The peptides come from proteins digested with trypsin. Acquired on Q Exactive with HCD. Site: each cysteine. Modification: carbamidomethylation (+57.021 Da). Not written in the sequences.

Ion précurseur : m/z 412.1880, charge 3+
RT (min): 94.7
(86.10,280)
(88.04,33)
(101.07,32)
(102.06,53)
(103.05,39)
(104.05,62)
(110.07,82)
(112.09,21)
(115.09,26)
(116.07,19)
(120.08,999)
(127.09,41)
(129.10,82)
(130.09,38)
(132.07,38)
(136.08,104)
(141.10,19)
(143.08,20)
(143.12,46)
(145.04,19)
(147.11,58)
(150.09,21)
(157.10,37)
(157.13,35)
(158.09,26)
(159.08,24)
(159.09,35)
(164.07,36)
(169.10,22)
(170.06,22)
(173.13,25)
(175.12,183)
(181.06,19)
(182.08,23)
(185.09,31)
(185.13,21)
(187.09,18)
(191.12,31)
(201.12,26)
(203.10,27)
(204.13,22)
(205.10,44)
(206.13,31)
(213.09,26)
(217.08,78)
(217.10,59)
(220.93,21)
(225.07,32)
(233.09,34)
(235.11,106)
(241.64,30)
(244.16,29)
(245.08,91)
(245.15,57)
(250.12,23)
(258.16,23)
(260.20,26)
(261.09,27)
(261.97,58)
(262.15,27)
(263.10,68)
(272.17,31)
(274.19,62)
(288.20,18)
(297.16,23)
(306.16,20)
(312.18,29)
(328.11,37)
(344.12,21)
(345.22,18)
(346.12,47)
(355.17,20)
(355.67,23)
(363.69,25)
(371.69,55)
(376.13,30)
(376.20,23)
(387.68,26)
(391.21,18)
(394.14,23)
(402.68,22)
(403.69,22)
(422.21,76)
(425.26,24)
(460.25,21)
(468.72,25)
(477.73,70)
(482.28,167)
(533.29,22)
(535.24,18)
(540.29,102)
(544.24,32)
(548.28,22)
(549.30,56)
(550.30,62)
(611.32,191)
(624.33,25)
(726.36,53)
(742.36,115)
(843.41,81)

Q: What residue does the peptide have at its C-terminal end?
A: The residue is arginine (R).

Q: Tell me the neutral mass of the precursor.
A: Taking the proton mass 1.00728 off the m/z and then multiplying by 3 gives 1233.542 Da.

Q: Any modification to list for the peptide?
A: None to report.

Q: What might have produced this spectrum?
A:
1) FDETMEAHVR 99%

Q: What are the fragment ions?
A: D immonium at 88.04, E immonium at 102.06, M immonium at 104.05, H immonium at 110.07, R-NH3 immonium at 112.09, F immonium at 120.08, y1-NH3 at 158.09, y1 at 175.12, int. TM-CO at 205.10, y3++ at 206.13, int. DE-CO at 217.08, int. TM at 233.09, a2 at 235.11, y4++ at 241.64, int. DE at 245.08, int. ME at 261.09, b2 at 263.10, y2 at 274.19, y5-H2O++ at 297.16, y5++ at 306.16, int. DET-H2O at 328.11, int. DET at 346.12, y6++ at 371.69, y7++ at 422.21, y8-H2O++ at 477.73, y4 at 482.28, y9-H2O++ at 535.24, y9++ at 544.24, y5 at 611.32, y6 at 742.36, y7 at 843.41

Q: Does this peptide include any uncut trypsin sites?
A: Zero missed sites.